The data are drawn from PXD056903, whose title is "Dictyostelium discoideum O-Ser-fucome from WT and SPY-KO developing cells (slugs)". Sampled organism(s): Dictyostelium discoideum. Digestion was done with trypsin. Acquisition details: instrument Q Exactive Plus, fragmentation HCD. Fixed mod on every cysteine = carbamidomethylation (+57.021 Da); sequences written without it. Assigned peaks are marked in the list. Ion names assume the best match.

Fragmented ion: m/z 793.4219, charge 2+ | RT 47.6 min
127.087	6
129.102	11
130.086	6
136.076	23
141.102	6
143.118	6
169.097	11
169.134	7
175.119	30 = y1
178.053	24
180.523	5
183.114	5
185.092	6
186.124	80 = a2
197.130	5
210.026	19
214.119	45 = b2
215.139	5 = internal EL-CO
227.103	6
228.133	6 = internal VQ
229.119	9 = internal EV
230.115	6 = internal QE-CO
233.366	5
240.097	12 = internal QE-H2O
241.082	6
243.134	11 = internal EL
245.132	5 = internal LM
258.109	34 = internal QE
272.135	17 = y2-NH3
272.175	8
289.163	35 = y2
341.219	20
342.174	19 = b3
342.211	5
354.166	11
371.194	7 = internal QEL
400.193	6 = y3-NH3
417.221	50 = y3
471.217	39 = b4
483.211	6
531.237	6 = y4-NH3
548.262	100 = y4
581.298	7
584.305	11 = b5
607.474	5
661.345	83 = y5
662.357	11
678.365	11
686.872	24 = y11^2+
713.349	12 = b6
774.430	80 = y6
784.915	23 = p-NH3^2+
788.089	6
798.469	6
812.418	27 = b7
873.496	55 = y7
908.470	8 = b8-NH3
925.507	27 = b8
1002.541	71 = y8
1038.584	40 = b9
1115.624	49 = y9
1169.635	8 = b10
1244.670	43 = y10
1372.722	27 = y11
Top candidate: NVQELEVLLMQNR
Probability correct: 99%
Alternative assignments: none in contention
Theoretical neutral mass: 1584.8294 Da | Precursor error: -0.1 ppm | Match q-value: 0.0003 | Species: Dictyostelium discoideum | Order not shown by the fragments: N1-V2